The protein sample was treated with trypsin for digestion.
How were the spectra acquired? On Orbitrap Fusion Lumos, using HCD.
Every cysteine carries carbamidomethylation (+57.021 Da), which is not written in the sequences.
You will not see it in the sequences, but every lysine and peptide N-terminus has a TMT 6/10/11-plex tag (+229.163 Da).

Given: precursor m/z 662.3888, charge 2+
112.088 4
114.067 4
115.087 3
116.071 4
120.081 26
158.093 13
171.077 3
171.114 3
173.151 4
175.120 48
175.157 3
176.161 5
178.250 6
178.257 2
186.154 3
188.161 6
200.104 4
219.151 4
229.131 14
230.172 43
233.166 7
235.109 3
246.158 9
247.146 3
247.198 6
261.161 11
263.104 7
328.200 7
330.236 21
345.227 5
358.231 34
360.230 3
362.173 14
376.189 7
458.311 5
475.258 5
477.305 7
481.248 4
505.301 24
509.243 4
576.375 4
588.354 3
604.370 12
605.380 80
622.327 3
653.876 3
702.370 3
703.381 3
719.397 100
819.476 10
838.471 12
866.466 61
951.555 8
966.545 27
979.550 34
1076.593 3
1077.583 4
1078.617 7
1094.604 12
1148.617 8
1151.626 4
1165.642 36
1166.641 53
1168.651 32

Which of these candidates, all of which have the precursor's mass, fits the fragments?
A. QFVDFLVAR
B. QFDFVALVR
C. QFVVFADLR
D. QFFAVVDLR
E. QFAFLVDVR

QFVDFLVAR, labeled A. b and y ions matched: 14 for A, 7 for B, 6 for C, 5 for D and 5 for E.

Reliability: almost certain, 99%
Fragment annotation: 112.09 = imm. R-NH3; 120.08 = imm. F; 158.09 = y1-NH3; 171.11 = int(VA); 175.12 = y1; 219.15 = int(FV-CO); 229.13 = y2-NH3; 230.17 = whole tag; 233.17 = int(FL-CO); 235.11 = int(DF-CO); 246.16 = y2; 247.15 = int(FV); 261.16 = int(FL); 263.10 = int(DF); 328.20 = y3-NH3; 330.24 = a1; 345.23 = y3; 358.23 = b1; 360.23 = int(FLV); 362.17 = int(FVD); 376.19 = int(DFL); 458.31 = y4; 475.26 = int(VDFL); 477.31 = a2; 505.30 = b2; 509.24 = int(FVDF); 576.38 = a3; 588.35 = y5-NH3; 604.37 = b3; 605.38 = y5; 653.88 = parent-NH3++; 702.37 = b4-NH3; 703.38 = y6-NH3; 719.40 = b4; 819.48 = y7; 838.47 = a5; 866.47 = b5; 951.56 = a6; 966.55 = y8; 979.55 = b6; 1078.62 = b7